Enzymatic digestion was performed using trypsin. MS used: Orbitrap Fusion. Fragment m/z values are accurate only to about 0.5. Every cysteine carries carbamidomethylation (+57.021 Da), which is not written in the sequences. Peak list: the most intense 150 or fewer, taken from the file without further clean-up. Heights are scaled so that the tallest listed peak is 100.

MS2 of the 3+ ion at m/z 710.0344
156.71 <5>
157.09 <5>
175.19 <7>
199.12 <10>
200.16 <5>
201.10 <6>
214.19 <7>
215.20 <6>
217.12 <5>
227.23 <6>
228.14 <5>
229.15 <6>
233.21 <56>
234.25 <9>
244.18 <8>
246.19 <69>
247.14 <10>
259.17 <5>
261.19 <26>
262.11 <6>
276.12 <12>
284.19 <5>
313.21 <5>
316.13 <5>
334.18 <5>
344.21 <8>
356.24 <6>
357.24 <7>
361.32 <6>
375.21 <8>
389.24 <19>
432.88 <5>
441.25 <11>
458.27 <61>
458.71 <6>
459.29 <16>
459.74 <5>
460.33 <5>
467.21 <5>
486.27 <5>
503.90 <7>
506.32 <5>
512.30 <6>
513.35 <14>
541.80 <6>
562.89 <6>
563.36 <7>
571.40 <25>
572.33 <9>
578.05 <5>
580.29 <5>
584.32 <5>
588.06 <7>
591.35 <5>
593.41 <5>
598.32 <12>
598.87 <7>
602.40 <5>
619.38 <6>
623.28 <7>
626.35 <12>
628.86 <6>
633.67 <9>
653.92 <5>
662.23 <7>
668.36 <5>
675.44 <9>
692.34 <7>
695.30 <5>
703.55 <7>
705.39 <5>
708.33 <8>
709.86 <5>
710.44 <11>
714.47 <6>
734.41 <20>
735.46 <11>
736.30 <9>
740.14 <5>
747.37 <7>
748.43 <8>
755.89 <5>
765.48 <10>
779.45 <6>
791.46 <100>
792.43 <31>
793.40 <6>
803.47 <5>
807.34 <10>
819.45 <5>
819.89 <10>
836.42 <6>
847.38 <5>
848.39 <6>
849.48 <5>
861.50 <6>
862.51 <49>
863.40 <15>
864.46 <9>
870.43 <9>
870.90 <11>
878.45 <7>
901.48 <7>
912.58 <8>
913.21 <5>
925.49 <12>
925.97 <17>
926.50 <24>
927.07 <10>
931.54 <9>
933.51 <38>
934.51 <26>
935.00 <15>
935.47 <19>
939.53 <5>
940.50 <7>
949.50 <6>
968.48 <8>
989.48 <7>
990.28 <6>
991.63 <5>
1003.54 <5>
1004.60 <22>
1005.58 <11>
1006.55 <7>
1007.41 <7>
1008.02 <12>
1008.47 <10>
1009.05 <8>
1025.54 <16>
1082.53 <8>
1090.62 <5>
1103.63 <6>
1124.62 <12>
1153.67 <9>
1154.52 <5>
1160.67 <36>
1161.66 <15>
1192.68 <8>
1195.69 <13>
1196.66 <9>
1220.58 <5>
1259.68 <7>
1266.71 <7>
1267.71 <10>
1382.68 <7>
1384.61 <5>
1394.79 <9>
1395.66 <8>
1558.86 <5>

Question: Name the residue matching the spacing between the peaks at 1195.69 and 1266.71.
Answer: The match is alanine (A): gap 71.02, residue mass 71.04.

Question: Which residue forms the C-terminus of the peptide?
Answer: Arginine, R.

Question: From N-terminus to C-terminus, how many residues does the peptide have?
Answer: The peptide has 20 residues.

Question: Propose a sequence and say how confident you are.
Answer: IFQIDDHVGVAAAGYIPDAR 0.99

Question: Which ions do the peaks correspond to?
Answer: [(175.19, "y1"), (246.19, "y2"), (458.27, "y4"), (571.40, "y5"), (734.41, "y6"), (791.46, "y7"), (862.51, "y8"), (933.51, "y9"), (1004.60, "y10"), (1103.63, "y11"), (1160.67, "y12"), (1259.68, "y13"), (870.90, "y17²⁺"), (1008.02, "y19²⁺"), (261.19, "b2"), (389.24, "b3"), (968.48, "b8"), (1025.54, "b9"), (513.35, "b9²⁺"), (1124.62, "b10"), (562.89, "b10²⁺"), (1195.69, "b11"), (598.32, "b11²⁺"), (1266.71, "b12"), (1394.79, "b14"), (779.45, "b15²⁺"), (157.09, "y1-H2O"), (229.15, "y2-NH3"), (344.21, "y3-NH3"), (441.25, "y4-NH3"), (925.49, "y18-H2O²⁺"), (233.21, "a2"), (572.33, "y5 iso1"), (735.46, "y6 iso1"), (792.43, "y7 iso1"), (863.40, "y8 iso1"), (1005.58, "y10 iso1"), (1161.66, "y12 iso1"), (1196.66, "b11 iso1"), (1395.66, "b14 iso1")]